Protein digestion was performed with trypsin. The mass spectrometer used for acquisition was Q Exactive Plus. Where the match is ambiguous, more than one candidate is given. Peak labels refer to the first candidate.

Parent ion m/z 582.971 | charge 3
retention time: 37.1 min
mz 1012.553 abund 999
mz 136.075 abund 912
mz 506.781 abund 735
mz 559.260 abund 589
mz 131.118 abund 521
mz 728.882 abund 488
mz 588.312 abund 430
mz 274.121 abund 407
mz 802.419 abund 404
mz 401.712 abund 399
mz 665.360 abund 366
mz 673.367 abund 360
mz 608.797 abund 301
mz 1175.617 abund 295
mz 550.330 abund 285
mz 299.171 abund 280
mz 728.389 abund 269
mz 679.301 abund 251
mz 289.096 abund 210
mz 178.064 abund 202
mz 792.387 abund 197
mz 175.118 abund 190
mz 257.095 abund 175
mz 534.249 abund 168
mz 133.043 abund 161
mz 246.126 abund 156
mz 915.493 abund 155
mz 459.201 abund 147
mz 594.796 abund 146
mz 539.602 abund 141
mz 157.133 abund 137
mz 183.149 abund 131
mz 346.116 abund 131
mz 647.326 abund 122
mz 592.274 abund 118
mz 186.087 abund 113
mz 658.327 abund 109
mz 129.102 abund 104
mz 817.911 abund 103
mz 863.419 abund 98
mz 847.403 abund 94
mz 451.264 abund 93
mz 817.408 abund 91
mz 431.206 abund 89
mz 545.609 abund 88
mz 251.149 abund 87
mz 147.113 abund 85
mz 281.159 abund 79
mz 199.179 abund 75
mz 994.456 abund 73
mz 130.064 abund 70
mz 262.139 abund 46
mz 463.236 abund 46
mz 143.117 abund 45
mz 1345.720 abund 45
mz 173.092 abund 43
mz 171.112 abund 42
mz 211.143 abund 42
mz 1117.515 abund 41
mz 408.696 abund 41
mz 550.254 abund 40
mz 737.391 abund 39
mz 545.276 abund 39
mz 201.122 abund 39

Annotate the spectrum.
y1 +R: 175.12
y3 +YI: 451.26
y4 +V: 550.33
y5 +D: 665.36
y6 +H: 802.42
y6²⁺: 401.71
y7 +L: 915.49
y8 +P: 1012.55
y8²⁺: 506.78
y9 +Y: 1175.62
y9²⁺: 588.31
y11 +GI: 1345.72
y11²⁺: 673.37
y12²⁺ +Q: 737.39
y13²⁺ +C(+57.02): 817.41
y13³⁺: 545.28
b2 +IC(+57.02): 274.12
b4 +QG: 459.20
y12-H2O²⁺: 728.39
y12-NH3²⁺: 728.88
a2: 246.13
a4: 431.21
internal GI-CO: 143.12
internal GI: 171.11
internal PL-CO: 183.15
internal QG: 186.09
internal PL: 211.14
internal LH: 251.15
internal C(+57.02)Q: 289.10
internal QGI: 299.17
internal C(+57.02)QG: 346.12
immonium C(cam): 133.04
immonium Y: 136.08
y13²⁺+i: 817.91

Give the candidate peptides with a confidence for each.
IC(+57.02)QGIYPLHDVYIR (firm)